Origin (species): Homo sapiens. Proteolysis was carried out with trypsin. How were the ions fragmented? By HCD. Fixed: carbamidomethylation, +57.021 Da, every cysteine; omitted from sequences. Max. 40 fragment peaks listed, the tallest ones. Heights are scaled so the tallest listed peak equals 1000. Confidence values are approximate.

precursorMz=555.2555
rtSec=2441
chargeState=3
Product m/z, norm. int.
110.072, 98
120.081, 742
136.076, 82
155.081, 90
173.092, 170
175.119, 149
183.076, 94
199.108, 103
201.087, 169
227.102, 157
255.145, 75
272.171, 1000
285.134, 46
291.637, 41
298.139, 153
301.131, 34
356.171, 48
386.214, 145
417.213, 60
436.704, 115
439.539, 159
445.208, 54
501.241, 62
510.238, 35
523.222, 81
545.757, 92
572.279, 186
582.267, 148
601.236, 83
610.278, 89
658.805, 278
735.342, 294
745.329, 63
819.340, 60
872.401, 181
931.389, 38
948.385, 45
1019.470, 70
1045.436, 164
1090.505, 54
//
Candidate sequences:
- EAFPEAFHYAN[Deamidated]NPR [85%]
- EAFPEAFHYANN[Deamidated]PR [15%]
Chemical formula: C76H102N20O23
Precursor error: +1.2 ppm
Matched intensity: 90%
Bonds covered: 12 of 13
Protein match: Ectonucleotide pyrophosphatase/phosphodiesterase family member 7 (ENPP7, Q6UWV6)
Taxon: Homo sapiens
Neutral mass: 1662.745 Da
Stretches of unproven order: E1-A2
Peak assignments for the leading candidate: 110.07 [Imm-H], 120.08 [Imm-F], 136.08 [Imm-Y], 173.09 [a2], 175.12 [y1], 183.08 [b2-H2O], 199.11 [internal PE-CO], 201.09 [b2], 227.10 [internal PE], 255.15 [y2-NH3], 272.17 [y2], 285.13 [internal FH], 298.14 [internal PEA], 301.13 [internal HY], 356.17 [internal AFH], 386.21 [y3], 417.21 [a4], 436.70 [y7^2+], 439.54 [y11^3+], 445.21 [b4], 501.24 [y4], 510.24 [y8^2+], 545.76 [y9^2+], 572.28 [y5], 582.27 [b10^2+], 610.28 [y10^2+], 658.81 [y11^2+], 735.34 [y6], 745.33 [b13^2+], 872.40 [y7], 1019.47 [y8], 1090.51 [y9]